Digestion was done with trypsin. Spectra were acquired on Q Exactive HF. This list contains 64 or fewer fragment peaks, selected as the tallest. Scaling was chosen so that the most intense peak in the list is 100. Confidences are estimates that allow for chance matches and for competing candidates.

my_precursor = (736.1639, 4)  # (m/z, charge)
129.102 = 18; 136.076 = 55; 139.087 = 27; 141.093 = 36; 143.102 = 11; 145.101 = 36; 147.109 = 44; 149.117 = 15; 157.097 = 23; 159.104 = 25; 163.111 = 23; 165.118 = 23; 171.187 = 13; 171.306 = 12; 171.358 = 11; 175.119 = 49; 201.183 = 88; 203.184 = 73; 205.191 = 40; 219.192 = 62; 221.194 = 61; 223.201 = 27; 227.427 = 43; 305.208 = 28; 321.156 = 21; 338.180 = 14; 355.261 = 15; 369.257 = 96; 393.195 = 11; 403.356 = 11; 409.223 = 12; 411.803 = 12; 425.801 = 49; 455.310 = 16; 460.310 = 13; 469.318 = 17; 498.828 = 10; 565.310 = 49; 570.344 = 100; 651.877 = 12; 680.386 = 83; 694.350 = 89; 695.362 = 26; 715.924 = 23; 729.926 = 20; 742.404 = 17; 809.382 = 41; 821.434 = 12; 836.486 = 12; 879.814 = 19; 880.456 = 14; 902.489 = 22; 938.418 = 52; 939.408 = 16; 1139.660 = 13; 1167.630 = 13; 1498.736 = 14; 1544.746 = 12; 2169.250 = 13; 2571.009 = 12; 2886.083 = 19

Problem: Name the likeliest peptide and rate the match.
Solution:
#1 [iTRAQ8plex]-K[iTRAQ8plex]LSSDYGVLK[iTRAQ8plex]EDEGVAYR (almost certain, 99%)

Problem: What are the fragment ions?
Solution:
* 570.344 = b5++
* 369.257 = b1++
* 694.350 = y6
* 680.386 = b7++
* 136.076 = Imm-Y
* 938.418 = y8
* 175.119 = y1
* 565.310 = y5
* 425.801 = b2++
* 809.382 = y7
* 157.097 = GV internal
* 321.156 = y2-NH3
* 729.926 = b8++
* 129.102 = GV-CO internal
* 742.404 = y10++
* 469.318 = b3++
* 338.180 = y2
* 460.310 = b3-H2O++
* 651.877 = b6++
* 409.223 = y3

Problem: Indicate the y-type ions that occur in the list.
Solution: y1, y2, y3, y5, y6, y7, y8 and y10.

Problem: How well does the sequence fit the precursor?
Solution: Since the calculated m/z is 736.1654, the error works out to -2.0 ppm.

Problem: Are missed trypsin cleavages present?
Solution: Missed cleavage count: 2; located after K1 and K10.